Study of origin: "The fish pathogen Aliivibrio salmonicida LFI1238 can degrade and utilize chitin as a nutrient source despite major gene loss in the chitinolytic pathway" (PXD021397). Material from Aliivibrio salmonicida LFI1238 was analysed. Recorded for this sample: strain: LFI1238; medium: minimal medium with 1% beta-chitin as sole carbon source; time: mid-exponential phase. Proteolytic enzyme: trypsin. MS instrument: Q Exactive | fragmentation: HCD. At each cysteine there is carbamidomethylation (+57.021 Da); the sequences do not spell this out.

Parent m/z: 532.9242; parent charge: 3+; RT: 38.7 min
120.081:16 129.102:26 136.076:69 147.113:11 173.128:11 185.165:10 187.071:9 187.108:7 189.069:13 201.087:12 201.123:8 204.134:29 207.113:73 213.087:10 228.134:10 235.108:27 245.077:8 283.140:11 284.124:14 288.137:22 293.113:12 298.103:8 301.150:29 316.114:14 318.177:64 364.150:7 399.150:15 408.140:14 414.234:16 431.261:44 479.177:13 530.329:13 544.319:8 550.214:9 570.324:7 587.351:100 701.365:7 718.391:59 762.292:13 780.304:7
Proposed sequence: AYEDAETVMGVINGK, 0.99
Modified residues: none | Formula: C68H109N17O25S | Theoretical neutral mass: 1595.7501 Da | Precursor error: +0.4 ppm | Bond coverage: 12 of 14 | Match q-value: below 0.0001 | Protein match: 30S ribosomal protein S1 (rpsA, B6EIY0) | Protein positions: 101-115 | Taxon: Aliivibrio salmonicida
Marked peaks: y_1-H2O 129.10 | imm. Y 136.08 | y_1 147.11 | int TV-CO 173.13 | int DA 187.07 | y_2-NH3 187.11 | int MG 189.07 | int AE 201.09 | int TV 201.12 | y_2 204.13 | a_2 207.11 | int IN 228.13 | b_2 235.11 | int ED 245.08 | int VMG 288.14 | int YE 293.11 | int EDA-H2O 298.10 | y_3-NH3 301.15 | int EDA 316.11 | y_3 318.18 | b_3 364.15 | int YED 408.14 | y_4-NH3 414.23 | y_4 431.26 | b_4 479.18 | y_5 530.33 | b_5 550.21 | y_6-NH3 570.32 | y_6 587.35 | y_7-NH3 701.37 | y_7 718.39 | b_7-H2O 762.29 | b_7 780.30